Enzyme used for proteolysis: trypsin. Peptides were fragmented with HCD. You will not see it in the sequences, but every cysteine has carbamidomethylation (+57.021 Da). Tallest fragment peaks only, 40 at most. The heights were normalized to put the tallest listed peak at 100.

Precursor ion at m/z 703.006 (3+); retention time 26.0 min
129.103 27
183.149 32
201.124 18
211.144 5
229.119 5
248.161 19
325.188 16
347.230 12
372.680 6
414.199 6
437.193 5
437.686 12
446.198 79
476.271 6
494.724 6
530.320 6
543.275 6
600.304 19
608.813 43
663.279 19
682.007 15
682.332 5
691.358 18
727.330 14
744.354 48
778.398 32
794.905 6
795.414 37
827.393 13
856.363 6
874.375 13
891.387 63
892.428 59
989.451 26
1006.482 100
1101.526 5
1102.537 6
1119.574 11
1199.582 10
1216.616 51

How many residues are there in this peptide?
It contains 19 residues.

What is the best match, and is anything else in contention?
DLKADSNM(ox)PLNNSSQEVTK (99%)

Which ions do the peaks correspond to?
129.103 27 y1-H2O
183.149 32 int. PL-CO
201.124 18 a2
211.144 5 int. PL
229.119 5 b2
248.161 19 y2
325.188 16 int. PLN
347.230 12 y3
372.680 6 b7++
414.199 6 n/a
437.193 5 b8-H2O++
437.686 12 b8-NH3++
446.198 79 b8++
476.271 6 y4
494.724 6 b9++
530.320 6 n/a
543.275 6 b5
600.304 19 y11-NH3++
608.813 43 y11++
663.279 19 n/a
682.007 15 n/a
682.332 5 y12++
691.358 18 y6
727.330 14 b7-NH3
744.354 48 b7
778.398 32 y7
794.905 6 n/a
795.414 37 n/a
827.393 13 b8-CH4SO
856.363 6 n/a
874.375 13 n/a
891.387 63 b8
892.428 59 n/a
989.451 26 y9-NH3
1006.482 100 y9
1101.526 5 b10
1102.537 6 y10-NH3
1119.574 11 y10
1199.582 10 y11-NH3
1216.616 51 y11

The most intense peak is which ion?
The signal at m/z 1006.482 is annotated y9: the last 9 residues (NNSSQEVTK), charge 1+.

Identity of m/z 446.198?
At m/z 446.198 the ion is b8++, which denotes the first 8 residues (DLKADSNM), charge 2+.